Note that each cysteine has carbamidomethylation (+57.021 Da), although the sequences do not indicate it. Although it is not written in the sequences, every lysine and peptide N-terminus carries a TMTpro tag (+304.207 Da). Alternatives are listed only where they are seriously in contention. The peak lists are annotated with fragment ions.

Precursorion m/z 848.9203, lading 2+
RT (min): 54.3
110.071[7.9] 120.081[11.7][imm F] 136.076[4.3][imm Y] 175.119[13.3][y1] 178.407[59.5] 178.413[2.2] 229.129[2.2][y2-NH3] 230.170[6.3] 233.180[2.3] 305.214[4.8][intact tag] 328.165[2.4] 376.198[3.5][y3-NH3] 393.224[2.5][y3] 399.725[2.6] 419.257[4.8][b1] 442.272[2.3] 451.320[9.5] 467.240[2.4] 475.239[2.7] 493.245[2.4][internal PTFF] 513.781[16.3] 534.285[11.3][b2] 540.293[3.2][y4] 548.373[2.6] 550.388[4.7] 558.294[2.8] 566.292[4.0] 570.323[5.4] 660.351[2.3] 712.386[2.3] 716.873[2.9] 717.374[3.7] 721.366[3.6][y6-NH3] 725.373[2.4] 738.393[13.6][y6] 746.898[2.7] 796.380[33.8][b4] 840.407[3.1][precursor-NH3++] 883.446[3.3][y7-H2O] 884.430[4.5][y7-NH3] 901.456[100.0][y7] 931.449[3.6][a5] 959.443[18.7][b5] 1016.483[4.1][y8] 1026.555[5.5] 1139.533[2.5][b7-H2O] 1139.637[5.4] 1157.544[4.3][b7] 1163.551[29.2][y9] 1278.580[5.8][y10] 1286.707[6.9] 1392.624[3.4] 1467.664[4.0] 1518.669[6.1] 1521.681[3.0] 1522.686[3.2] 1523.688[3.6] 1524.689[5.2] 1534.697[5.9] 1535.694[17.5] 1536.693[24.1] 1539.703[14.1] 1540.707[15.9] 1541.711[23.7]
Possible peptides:
#1 NDFDYPTFFAR [99%]
Calculated monoisotopic mass: 1695.8218 Da | Precursor error: +2.5 ppm | Bond coverage: 8 of 10 | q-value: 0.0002 | Neutral mass: 1695.826 Da

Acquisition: Sample from Homo sapiens. The enzyme used for digestion was trypsin. Acquisition details: instrument Orbitrap Fusion Lumos, fragmentation HCD.